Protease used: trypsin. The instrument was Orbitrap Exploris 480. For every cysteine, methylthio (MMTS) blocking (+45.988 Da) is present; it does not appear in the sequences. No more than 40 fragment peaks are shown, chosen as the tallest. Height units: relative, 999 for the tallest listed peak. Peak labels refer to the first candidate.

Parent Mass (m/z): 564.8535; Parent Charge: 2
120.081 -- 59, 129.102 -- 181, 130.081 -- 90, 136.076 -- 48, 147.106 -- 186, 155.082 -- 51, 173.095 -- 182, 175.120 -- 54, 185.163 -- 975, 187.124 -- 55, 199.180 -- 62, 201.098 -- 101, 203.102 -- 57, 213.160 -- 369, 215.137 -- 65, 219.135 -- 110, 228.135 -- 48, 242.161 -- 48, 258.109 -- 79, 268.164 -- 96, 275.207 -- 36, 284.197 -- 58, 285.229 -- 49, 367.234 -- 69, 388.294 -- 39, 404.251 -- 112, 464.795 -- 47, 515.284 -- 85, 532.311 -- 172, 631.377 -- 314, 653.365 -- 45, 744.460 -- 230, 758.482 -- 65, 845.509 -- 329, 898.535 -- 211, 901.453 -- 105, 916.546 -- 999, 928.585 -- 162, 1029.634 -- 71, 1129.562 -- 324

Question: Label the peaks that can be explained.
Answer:
404.251 → y4
532.311 → y5 +Q
631.377 → y6 +V
744.460 → y7 +L
845.509 → y8 +T
916.546 → y9 +A
1029.634 → y10 +L
213.160 → b2 +VL
284.197 → b3 +A
129.102 → y1-H2O
515.284 → y5-NH3
898.535 → y9-H2O
367.234 → b4-H2O
185.163 → a2
215.137 → internal TL
228.135 → internal VQ

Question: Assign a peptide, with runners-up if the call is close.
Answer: VLATLVQGTVK
Probability correct: 0.99
Alternative assignments: nothing close